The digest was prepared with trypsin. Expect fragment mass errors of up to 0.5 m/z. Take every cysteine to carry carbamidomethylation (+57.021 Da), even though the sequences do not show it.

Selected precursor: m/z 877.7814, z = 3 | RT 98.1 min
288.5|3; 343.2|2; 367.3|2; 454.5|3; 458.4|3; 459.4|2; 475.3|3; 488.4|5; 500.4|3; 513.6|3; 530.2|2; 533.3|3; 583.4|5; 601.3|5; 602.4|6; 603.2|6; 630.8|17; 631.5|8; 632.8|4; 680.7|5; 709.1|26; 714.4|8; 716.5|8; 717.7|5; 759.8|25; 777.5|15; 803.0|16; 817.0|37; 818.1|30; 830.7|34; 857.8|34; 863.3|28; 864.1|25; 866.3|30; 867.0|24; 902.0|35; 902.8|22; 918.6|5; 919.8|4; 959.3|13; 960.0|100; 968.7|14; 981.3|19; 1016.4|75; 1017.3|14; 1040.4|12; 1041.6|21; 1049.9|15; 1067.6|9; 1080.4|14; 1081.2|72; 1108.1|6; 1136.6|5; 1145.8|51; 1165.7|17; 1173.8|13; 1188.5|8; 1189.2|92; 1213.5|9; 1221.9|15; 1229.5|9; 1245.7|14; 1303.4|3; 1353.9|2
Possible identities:
#1 AALSEELDAVDTGVGREMASEVLLR	confident
Modifications: none
Formula: C110H187N31O41S
Bond coverage: 19 of 24
Observed mass: 2630.322 Da
Order not shown by the fragments: R16-E17, M18-A19, S20-E21, V22-L23
Annotated peaks: y2 = 288.5, y4 = 500.4, y6 = 716.5, y8 = 918.6, y10++ = 602.4, y11++ = 630.8, y12++ = 680.7, y13++ = 709.1, y14++ = 759.8, y15++ = 817.0, y16++ = 866.3, y17++ = 902.0, y18++ = 959.3, y19++ = 1016.4, y20++ = 1080.4, y22++ = 1188.5, y23+++ = 830.7, b4 = 343.2, b6 = 601.3, b7 = 714.4, b17++ = 857.8, b24++ = 1229.5, b6-H2O = 583.4, b10-H2O = 981.3, y6 13C = 717.7